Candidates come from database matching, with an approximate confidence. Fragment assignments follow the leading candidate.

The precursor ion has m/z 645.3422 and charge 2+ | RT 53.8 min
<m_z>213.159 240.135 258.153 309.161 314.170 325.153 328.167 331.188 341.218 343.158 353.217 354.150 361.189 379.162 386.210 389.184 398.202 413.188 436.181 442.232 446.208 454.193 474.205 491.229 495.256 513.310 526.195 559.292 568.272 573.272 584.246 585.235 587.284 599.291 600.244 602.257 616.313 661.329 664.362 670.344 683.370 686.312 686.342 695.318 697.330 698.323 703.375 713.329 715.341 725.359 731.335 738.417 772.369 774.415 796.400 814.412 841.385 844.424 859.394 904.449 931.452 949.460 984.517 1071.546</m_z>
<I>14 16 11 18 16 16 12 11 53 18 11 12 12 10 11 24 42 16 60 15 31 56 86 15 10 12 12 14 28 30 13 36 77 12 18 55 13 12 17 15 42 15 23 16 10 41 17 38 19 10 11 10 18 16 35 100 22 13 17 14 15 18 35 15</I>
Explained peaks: 814.412 (b8) | 587.284 (int(PTSGMI)) | 341.218 (b3) | 683.370 (b7) | 984.517 (b10) | 796.400 (b8-H2O) | 389.184 (int(SGMI)) | 343.158 (int(PTSG)) | 949.460 (y10) | 931.452 (y10-H2O) | 1071.546 (b11) | 213.159 (b2)
Proposed sequence: VIQPTSGMIGSLS
Reliability: almost certain
Next best: none
PTMs: none; Formula: C55H96N14O19S; Precursor error: +0.1 ppm; Intensity explained: 29%; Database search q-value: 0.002; Source protein: Desmoglein-1 (DSG1, Q02413); Taxon: Homo sapiens; Precursor neutral mass: 1288.670 Da

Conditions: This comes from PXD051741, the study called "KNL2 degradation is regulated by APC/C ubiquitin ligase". Organism: Arabidopsis thaliana. Experimental condition: extract: IgG bead affinity purification, in-gel tryptic digest. Peptides were generated by digestion with trypsin. MS used: maXis.